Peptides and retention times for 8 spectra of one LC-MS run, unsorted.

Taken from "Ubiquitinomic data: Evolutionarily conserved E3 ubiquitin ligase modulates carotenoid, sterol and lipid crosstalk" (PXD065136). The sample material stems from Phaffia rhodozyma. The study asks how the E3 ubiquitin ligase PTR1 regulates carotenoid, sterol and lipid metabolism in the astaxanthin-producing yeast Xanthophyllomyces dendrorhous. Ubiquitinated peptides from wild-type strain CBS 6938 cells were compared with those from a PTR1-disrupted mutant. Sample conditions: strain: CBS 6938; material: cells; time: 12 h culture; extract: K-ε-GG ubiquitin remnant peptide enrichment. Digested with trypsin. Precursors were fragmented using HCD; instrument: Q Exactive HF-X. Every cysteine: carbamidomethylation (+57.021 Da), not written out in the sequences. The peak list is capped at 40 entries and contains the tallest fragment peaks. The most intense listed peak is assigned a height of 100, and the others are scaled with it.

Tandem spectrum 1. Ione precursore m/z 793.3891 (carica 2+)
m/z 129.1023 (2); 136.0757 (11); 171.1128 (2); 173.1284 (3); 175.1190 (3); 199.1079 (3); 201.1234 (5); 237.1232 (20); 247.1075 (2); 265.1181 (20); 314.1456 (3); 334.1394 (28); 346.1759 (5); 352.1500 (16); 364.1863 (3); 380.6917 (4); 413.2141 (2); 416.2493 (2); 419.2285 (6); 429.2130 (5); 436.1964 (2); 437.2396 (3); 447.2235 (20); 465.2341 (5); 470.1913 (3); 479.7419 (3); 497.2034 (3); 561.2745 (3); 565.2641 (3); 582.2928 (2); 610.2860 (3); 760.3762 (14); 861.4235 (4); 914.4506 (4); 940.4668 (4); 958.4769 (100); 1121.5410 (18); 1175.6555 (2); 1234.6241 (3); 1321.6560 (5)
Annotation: 136.0757 immonium Y; 171.1128 internal PT-CO; 173.1284 internal SL-CO; 175.1190 y1; 199.1079 internal PT; 201.1234 internal SL; 237.1232 a2; 247.1075 b2-H2O; 265.1181 b2; 334.1394 b3-H2O; 346.1759 internal YSL-H2O; 352.1500 b3; 364.1863 internal YSL; 380.6917 y6++; 436.1964 y3; 437.2396 a4; 447.2235 b4-H2O; 465.2341 b4; 479.7419 y8++; 561.2745 y9++; 610.2860 b5-H2O; 760.3762 y6; 861.4235 y7; 940.4668 y8-H2O; 958.4769 y8; 1121.5410 y9; 1234.6241 y10; 1321.6560 y11
Sequence: TYSLYPTPVQTCR
Confidence in the match: confident, 99%
Elution time: 64.6 minutes

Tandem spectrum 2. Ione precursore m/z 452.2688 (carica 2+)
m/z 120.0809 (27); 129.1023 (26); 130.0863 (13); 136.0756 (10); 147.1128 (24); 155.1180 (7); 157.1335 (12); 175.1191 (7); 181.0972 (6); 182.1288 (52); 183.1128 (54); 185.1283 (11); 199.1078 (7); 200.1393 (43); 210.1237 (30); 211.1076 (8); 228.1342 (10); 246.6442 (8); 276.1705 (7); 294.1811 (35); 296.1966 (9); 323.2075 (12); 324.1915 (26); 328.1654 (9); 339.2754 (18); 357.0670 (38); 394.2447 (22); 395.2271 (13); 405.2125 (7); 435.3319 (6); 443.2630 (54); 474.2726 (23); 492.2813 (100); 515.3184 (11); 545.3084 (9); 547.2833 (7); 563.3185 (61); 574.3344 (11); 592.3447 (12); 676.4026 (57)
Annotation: 120.0809 immonium F; 129.1023 y1-H2O; 130.0863 y1-NH3; 147.1128 y1; 157.1335 internal IA-CO; 181.0972 internal PT-H2O; 185.1283 internal IA; 199.1078 internal PT; 200.1393 a2; 210.1237 b2-H2O; 211.1076 b2-NH3; 228.1342 b2; 246.6442 y4++; 276.1705 y2-H2O; 294.1811 y2; 323.2075 b3-H2O; 324.1915 b3-NH3; 394.2447 b4-H2O; 395.2271 y3; 443.2630 precursor-H2O++; 474.2726 y4-H2O; 492.2813 y4; 545.3084 y5-H2O; 563.3185 y5; 592.3447 b6-H2O; 676.4026 y6
Sequence: QVIAPTFK
Confidence in the match: confident, 99%
Elution time: 45.9 minutes

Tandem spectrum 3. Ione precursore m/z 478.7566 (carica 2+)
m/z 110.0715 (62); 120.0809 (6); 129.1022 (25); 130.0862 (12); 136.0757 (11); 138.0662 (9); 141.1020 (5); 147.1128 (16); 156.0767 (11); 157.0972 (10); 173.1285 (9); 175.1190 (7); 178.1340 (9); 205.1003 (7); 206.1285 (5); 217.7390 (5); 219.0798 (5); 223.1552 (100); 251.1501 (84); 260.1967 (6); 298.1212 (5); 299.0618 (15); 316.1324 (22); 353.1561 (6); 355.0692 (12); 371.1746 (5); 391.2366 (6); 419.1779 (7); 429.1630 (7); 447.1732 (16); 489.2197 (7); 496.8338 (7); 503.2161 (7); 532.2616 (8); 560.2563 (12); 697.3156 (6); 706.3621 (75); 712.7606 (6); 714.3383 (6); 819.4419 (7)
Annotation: 110.0715 immonium H; 129.1022 y1-H2O; 130.0862 y1-NH3; 147.1128 y1; 219.0798 internal MS; 223.1552 a2; 251.1501 b2; 260.1967 y2; 298.1212 internal PMS-H2O; 316.1324 internal PMS; 391.2366 y3; 447.1732 internal PMSM; 560.2563 internal PMSML; 697.3156 b6; 706.3621 y6; 819.4419 y7
Sequence: HLPMSMLK
Confidence in the match: confident, 99%
Elution time: 46.0 minutes

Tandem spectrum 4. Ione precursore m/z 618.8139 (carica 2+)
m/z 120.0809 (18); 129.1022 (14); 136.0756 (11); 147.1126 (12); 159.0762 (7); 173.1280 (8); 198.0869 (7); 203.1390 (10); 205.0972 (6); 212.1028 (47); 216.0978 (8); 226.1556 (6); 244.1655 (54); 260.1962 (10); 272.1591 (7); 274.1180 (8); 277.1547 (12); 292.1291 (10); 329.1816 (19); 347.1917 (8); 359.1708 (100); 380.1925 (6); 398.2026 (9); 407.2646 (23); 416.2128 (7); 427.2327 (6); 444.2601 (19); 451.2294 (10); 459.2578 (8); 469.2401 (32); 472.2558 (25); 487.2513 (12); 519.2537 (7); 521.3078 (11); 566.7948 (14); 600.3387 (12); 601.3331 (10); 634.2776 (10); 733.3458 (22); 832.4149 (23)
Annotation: 120.0809 immonium F; 205.0972 b2; 274.1180 b3-H2O; 292.1291 b3; 519.2537 y4; 634.2776 y5; 733.3458 y6; 832.4149 y7
Sequence: FGSIVVDQESR
Confidence in the match: confident, 99%
Elution time: 51.0 minutes

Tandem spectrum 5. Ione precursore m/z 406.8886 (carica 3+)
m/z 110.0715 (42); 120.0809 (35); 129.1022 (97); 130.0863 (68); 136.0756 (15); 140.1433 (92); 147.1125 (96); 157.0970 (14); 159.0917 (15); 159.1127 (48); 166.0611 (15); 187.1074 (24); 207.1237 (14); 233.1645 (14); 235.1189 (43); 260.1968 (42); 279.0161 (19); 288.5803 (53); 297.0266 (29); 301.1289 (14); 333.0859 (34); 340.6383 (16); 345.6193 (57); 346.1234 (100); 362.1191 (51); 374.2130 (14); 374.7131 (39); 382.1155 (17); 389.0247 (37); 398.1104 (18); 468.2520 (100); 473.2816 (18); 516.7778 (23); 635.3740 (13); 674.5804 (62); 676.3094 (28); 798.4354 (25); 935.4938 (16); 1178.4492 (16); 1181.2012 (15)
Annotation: 110.0715 immonium H; 120.0809 immonium F; 129.1022 y1-H2O; 130.0863 y1-NH3; 136.0756 immonium Y; 147.1125 y1; 159.1127 a2; 187.1074 b2; 260.1968 y2; 468.2520 y7++; 516.7778 y8++; 635.3740 y5; 798.4354 y6; 935.4938 y7
Sequence: VSPHYDFLIK
Confidence in the match: confident, 99%
Elution time: 66.6 minutes

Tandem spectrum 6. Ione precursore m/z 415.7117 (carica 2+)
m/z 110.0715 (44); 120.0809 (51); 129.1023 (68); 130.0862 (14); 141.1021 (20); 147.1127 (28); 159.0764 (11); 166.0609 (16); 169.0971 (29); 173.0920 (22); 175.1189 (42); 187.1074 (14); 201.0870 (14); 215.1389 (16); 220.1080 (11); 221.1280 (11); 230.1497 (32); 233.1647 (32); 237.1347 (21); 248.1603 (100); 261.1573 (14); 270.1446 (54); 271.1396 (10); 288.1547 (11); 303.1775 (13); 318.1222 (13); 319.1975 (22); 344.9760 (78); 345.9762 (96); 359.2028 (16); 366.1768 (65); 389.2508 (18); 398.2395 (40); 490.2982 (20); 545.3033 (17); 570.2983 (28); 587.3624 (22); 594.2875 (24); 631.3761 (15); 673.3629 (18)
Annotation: 110.0715 immonium H; 120.0809 immonium F; 129.1023 y1-H2O; 130.0862 y1-NH3; 147.1127 y1; 237.1347 b2; 366.1768 y6++; 594.2875 y5
Sequence: VHDFNAK
Confidence in the match: fairly confident, 95%
Elution time: 8.9 minutes

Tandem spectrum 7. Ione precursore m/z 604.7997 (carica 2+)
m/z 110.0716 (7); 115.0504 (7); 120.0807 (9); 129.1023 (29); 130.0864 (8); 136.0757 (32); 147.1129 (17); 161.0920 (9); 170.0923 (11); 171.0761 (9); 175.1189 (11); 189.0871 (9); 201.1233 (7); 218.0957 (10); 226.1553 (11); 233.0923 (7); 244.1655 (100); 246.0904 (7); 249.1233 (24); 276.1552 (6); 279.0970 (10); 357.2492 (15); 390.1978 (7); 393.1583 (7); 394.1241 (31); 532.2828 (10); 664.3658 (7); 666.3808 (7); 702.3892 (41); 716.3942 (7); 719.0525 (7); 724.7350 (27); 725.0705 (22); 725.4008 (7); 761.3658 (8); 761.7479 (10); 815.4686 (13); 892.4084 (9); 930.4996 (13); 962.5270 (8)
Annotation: 136.0757 immonium Y; 175.1189 y1; 279.0970 b2; 394.1241 b3; 532.2828 y3; 702.3892 y5; 815.4686 y6; 930.4996 y7
Sequence: YDDIGIK[GG]DR
Confidence in the match: confident, 99%
Elution time: 31.7 minutes

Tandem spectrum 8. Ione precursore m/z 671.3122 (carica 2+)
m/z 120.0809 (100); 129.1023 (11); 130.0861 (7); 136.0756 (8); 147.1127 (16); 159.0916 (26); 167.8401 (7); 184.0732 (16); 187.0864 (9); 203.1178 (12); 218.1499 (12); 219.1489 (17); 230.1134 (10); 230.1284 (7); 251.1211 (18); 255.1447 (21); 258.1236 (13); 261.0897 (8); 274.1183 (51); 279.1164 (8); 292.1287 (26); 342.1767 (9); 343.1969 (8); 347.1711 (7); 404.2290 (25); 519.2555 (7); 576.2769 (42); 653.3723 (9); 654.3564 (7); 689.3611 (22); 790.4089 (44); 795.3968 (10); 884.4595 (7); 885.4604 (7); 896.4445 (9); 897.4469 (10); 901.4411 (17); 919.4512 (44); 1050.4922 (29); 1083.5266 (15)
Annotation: 120.0809 immonium F; 129.1023 y1-H2O; 130.0861 y1-NH3; 147.1127 y1; 159.0916 immonium W; 218.1499 y2; 230.1284 internal WA-CO; 251.1211 internal FM-CO; 258.1236 internal WA; 261.0897 internal ME; 274.1183 b3-H2O; 279.1164 internal FM; 292.1287 b3; 404.2290 y3; 519.2555 y4; 576.2769 y5; 689.3611 y6; 790.4089 y7; 901.4411 y8-H2O; 919.4512 y8; 1050.4922 y9
Sequence: GSFMETLGDWAK
Confidence in the match: confident, 99%
Elution time: 87.3 minutes